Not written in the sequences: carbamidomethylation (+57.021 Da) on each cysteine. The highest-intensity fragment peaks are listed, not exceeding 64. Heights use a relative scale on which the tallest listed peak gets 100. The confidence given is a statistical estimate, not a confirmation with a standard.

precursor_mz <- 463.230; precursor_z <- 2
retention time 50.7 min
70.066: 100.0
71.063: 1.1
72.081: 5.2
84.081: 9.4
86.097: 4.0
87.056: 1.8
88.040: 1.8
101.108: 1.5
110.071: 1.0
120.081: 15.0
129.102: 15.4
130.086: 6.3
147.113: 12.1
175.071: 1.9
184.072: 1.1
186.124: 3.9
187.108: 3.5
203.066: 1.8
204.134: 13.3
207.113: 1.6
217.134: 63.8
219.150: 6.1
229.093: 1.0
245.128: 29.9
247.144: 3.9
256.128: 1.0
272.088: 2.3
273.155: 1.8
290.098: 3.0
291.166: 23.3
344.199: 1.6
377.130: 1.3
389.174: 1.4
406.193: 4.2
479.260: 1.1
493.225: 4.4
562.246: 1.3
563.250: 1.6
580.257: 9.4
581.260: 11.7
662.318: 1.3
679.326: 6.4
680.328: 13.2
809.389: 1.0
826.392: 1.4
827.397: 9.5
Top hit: NNAFFNAK (90%)
Formula: C42H60N12O12
Calculated mass: 924.4454 Da
Explained intensity: 19%
Source protein: Nucleolar protein 14 (nol-14, Q9N3Q9)
Organism: Caenorhabditis elegans
Order not fixed by the main ion series: A3-F4, F5-A7
Marked peaks: {"y1": 147.113, "y4": 479.260, "b2": 229.093, "y1-H2O": 129.102, "y1-NH3": 130.086, "y6-NH3": 680.328, "a1": 87.056, "immonium K-NH3": 84.081, "immonium K": 101.108, "immonium F": 120.081}

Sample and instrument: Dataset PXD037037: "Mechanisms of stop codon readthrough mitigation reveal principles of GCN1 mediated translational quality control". The study covers Caenorhabditis elegans and Homo sapiens. Cleavage enzyme: trypsin. Fragmentation by HCD; spectra measured on Q Exactive HF.